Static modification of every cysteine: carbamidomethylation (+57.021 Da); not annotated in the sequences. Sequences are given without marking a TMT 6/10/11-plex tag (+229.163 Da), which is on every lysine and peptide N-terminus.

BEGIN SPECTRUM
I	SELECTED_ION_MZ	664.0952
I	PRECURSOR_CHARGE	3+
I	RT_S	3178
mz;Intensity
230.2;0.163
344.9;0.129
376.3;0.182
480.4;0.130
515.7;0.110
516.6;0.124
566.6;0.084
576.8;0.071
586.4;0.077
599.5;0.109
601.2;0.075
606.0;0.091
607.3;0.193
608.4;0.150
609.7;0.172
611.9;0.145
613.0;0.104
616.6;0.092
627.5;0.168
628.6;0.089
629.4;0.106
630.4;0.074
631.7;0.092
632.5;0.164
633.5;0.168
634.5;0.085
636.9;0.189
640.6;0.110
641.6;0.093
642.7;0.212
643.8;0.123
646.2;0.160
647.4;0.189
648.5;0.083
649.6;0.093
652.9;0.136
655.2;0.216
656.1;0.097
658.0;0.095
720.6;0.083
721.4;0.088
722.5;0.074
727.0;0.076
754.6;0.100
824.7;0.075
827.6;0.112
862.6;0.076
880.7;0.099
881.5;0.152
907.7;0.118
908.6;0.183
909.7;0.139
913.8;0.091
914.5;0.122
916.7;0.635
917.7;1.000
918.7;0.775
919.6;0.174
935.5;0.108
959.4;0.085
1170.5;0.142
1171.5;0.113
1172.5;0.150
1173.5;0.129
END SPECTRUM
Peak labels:
| m/z | ion |
|---|---|
| 376.3 | y1+ |
| 646.2 | y7++ |
| 515.7 | b5++ |
| 862.6 | y3+ |
| 824.7 | y8++ |
Possible sequences:
1. IKEEAVKEK (probable, 90%)
Explained intensity: 6% | Cleavages seen: 5 of 8 | Measured neutral mass: 1989.264 Da | Order not fixed by the main ion series: E3-A5, K7-E8

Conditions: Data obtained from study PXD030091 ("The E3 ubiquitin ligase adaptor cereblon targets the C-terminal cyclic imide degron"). Organisms in this study: Homo sapiens and Bos taurus. Sample conditions: strain: HEK293T; material: cells. The protein sample was treated with trypsin for digestion. Fragmentation was carried out by CID, with Orbitrap Fusion Lumos as the instrument. The fragment scans are low resolution (about ±0.5 m/z).